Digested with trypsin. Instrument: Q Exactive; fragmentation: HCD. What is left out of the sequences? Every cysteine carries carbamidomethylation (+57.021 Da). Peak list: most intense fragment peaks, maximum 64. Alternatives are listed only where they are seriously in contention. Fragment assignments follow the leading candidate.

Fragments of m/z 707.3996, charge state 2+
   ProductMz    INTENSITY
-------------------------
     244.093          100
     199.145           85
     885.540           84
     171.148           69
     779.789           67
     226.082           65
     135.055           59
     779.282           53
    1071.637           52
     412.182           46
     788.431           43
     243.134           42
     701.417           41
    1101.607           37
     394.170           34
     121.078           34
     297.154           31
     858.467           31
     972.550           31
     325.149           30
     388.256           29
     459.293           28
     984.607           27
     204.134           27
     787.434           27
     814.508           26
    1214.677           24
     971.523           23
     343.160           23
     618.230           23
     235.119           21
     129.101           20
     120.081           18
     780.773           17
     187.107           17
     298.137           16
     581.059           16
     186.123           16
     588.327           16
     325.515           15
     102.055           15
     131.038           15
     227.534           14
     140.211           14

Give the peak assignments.
388.256	y4
459.293	y5
701.417	y7
814.508	y8
885.540	y9
984.607	y10
1071.637	y11
244.093	b2
343.160	b3
129.101	y1-H2O
226.082	b2-H2O
325.149	b3-H2O
412.182	b4-H2O
102.055	a1

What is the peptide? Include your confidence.
- ENVSVALLEAGLAK (prob. 99%)

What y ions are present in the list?
y4, y5, y7, y8, y9, y10 and y11.

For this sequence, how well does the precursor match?
Against the calculated m/z of 707.4010, the error is -2.0 ppm.

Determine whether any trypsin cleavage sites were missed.
No.

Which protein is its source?
Ribonuclease (LOC112289602, A9TJW2), residues 669 to 682.